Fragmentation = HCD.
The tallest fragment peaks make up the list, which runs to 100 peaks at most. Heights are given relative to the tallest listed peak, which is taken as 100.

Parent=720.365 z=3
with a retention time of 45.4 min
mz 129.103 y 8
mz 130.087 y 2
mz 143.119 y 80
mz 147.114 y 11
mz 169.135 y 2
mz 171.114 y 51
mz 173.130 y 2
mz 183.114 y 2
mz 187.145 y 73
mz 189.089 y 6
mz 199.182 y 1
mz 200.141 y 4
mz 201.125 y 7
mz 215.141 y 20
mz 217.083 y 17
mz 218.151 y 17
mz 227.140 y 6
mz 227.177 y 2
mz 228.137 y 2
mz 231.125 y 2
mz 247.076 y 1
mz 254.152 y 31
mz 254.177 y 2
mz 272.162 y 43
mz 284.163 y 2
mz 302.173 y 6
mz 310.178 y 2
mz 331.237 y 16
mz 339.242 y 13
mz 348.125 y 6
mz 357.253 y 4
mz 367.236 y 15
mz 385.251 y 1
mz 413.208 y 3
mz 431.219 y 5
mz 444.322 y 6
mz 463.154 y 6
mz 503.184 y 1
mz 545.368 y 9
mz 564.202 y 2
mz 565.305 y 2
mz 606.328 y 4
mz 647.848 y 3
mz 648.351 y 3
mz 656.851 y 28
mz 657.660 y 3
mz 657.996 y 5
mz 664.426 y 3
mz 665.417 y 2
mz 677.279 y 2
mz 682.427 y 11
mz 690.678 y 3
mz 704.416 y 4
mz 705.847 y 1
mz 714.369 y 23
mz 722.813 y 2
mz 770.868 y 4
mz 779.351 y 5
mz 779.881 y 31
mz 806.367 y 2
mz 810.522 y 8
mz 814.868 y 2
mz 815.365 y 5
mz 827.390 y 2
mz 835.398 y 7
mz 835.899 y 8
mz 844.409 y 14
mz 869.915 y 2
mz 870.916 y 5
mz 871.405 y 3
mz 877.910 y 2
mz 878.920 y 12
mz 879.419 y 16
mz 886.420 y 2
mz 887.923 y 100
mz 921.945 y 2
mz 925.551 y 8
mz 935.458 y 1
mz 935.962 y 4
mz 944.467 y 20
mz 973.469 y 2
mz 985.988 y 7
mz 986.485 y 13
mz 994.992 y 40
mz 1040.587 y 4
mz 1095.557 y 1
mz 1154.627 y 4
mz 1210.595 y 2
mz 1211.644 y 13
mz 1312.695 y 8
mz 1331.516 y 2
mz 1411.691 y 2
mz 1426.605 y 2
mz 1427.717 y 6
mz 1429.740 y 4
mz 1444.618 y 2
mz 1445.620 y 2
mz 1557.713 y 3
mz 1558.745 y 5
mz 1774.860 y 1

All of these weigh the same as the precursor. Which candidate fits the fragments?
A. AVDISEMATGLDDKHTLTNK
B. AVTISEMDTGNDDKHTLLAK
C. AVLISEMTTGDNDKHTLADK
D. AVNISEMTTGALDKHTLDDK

Option B: AVTISEMDTGNDDKHTLLAK.

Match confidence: 0.99
Fragment ions: y1 at 147.114, y2 at 218.151, y3 at 331.237, y4 at 444.322, y5 at 545.368, y6 at 682.427, y7 at 810.522, y8 at 925.551, y9 at 1040.587, y10 at 1154.627, y11 at 1211.644, y11++ at 606.328, y12 at 1312.695, y12++ at 656.851, y13 at 1427.717, y13++ at 714.369, y14 at 1558.745, y14++ at 779.881, y15++ at 844.409, y16 at 1774.860, y16++ at 887.923, y17++ at 944.467, y18++ at 994.992, b2 at 171.114, b3 at 272.162, b4 at 385.251, y1-H2O at 129.103, y1-NH3 at 130.087, y2-H2O at 200.141, y2-NH3 at 201.125, y6-H2O at 664.426, y12-H2O++ at 647.848, y13-NH3++ at 705.847, y15-H2O++ at 835.398, y15-NH3++ at 835.899, y16-H2O++ at 878.920, y16-NH3++ at 879.419, y17-H2O++ at 935.458, y17-NH3++ at 935.962, y18-H2O++ at 985.988, y18-NH3++ at 986.485, b3-H2O at 254.152, b4-H2O at 367.236, a2 at 143.119, a4 at 357.253, internal TI-CO at 187.145, internal SE-CO at 189.089, internal LL-CO at 199.182, internal TI at 215.141, internal SE at 217.083, internal LL at 227.177, internal MD at 247.076, internal TIS-H2O at 284.163, internal TIS at 302.173, internal SEM at 348.125, internal TISE at 431.219, internal SEMD at 463.154, y12-H2O++ isotope at 648.351